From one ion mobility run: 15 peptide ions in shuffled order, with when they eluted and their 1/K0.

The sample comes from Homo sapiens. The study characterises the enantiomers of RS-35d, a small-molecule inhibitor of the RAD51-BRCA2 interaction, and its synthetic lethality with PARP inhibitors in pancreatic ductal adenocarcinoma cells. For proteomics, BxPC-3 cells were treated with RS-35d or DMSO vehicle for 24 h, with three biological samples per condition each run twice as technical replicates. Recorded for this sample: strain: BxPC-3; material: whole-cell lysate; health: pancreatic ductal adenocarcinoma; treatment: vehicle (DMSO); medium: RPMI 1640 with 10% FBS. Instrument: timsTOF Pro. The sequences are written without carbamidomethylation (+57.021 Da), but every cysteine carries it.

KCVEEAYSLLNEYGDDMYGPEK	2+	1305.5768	39.3	1.257
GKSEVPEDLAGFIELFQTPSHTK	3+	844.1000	49.6	1.052
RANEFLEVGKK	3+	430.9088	16.0	0.715
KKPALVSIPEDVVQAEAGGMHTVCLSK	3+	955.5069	38.3	1.128
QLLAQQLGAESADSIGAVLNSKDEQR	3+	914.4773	42.9	1.111
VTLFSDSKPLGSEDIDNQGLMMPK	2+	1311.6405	41.1	1.304
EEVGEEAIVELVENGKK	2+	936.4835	39.9	1.164
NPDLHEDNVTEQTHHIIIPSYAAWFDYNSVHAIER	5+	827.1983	41.9	1.039
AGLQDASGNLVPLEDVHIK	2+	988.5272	38.5	1.165
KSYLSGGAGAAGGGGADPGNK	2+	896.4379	15.4	1.088
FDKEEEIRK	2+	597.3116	11.7	0.880
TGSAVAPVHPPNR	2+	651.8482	15.5	0.927
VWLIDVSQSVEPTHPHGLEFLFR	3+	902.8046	50.2	1.009
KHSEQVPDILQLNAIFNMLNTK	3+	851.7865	54.1	0.947
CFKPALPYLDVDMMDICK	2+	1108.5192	48.0	1.213